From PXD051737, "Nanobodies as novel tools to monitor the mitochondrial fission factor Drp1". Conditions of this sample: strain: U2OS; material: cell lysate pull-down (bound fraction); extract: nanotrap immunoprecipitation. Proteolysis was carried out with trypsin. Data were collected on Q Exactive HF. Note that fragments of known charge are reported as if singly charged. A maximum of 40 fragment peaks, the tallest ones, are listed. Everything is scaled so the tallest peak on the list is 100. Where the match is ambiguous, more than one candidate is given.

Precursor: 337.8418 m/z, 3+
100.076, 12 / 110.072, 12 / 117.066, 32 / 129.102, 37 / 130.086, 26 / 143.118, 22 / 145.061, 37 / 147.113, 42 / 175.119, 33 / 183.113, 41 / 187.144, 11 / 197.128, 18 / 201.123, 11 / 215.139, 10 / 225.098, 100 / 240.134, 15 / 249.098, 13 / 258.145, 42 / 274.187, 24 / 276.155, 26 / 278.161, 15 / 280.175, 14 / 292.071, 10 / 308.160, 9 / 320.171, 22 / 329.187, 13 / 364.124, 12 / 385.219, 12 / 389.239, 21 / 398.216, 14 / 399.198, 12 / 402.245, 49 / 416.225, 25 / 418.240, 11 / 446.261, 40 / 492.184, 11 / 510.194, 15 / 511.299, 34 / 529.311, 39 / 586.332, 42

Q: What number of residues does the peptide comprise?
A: The peptide has 8 residues.

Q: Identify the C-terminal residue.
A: Lysine [K].

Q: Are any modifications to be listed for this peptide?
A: Nope.

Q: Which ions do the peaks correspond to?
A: 110.072 immonium H, 129.102 y1-H2O, 130.086 y1-NH3, 147.113 y1, 249.098 b2-H2O, 258.145 y2-H2O, 276.155 y2, 364.124 b3-H2O, 389.239 y3, 492.184 b4-H2O, 510.194 b4

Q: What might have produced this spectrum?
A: EHDQLIEK
How sure: confident
Lower-ranked matches: -

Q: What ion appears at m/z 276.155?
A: That peak, m/z 276.155, is y2: the last 2 residues (EK), charge 1+.